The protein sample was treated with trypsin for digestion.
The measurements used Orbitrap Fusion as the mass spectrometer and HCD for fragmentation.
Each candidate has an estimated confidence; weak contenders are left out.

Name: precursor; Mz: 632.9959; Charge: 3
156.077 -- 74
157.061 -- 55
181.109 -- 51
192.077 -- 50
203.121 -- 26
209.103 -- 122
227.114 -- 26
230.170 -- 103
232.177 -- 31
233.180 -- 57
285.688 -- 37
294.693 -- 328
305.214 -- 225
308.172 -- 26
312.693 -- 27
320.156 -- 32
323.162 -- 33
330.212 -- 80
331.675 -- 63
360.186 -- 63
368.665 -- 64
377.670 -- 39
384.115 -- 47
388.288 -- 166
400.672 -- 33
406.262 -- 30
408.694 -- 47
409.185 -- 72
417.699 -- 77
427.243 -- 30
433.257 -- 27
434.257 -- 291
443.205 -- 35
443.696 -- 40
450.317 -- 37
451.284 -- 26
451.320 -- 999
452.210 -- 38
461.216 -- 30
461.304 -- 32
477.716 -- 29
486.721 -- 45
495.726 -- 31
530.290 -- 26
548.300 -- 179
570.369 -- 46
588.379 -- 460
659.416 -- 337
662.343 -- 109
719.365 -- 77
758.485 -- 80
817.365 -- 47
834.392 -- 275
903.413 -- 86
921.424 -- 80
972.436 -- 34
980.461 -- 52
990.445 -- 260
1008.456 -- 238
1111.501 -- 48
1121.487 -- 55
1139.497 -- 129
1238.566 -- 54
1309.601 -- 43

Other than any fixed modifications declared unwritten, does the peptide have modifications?
Yes, it carries a TMTpro tag on the N-terminus and a TMTpro tag on K12.

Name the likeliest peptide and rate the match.
1. (+304.21)-ENNGDSSMVAHK(+304.21)	99%

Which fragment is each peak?
181.11,AH-CO internal
209.10,AH internal
294.69,y2²⁺
305.21,tag ion
308.17,VAH internal
330.21,y3²⁺
406.26,a1
434.26,b1
451.32,y1
530.29,b2-H2O
548.30,b2
570.37,y2-H2O
588.38,y2
659.42,y3
662.34,b3
719.37,b4
758.49,y4
817.37,b5-NH3
834.39,b5
903.41,b6-H2O
921.42,b6
980.46,a7
990.45,b7-H2O
1008.46,b7
1111.50,a8
1121.49,b8-H2O
1139.50,b8
1238.57,b9
1309.60,b10

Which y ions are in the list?
y1, y2, y3 and y4.

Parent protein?
Protein phosphatase 1E (Ppm1e, Q80Z30), residues 453 to 464.

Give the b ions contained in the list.
b1, b2, b3, b4, b5, b6, b7, b8, b9 and b10.